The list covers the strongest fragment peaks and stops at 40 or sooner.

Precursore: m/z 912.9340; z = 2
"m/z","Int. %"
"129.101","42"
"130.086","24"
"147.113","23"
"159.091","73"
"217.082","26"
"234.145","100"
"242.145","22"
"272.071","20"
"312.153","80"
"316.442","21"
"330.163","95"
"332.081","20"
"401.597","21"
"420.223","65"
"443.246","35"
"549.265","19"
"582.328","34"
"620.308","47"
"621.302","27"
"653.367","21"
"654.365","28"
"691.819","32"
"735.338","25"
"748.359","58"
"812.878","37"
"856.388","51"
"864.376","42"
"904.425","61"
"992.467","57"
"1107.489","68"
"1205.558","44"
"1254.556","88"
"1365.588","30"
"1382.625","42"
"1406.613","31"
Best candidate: ISELQFDKEDAEWSK
Confidence in the match: confident, 99%
Lower-ranked matches: none close
Modified residues: none
Formula: C81H121N19O29
Monoisotopic mass: 1823.8578 Da
Share of listed intensity explained: 84%
Cleavages seen: 14 of 14
Protein match: Vitellogenin-2 (vit-2, P05690)
Residues: 120-134
Precursor neutral mass: 1823.853 Da
Termini: one end was not made by the enzyme
Order not fixed by the main ion series: none
Ions assigned:
  234.15 y2
  330.16 b3
  1254.56 y10
  312.15 b3-H2O
  159.09 imm. W
  1107.49 y9
  420.22 y3
  904.43 prec-NH3++
  748.36 y12++
  992.47 y8
  856.39 y14++
  620.31 y5
  1205.56 b10
  129.10 y1-H2O
  864.38 y7
  1382.63 y11
  812.88 y13++
  443.25 b4
  691.82 y11++
  1365.59 y11-NH3
  217.08 internal-SE
  735.34 y6
  130.09 y1-NH3
  147.11 y1
  549.27 y4

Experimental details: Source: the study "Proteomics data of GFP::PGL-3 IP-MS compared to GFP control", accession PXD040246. Organism of origin: Caenorhabditis elegans. Sample conditions: material: embryos; treatment: heat stress (26 °C); extract: GFP-Trap immunoprecipitation. Proteins were proteolysed with trypsin. The instrument was Orbitrap Exploris 480, and the fragmentation method was HCD.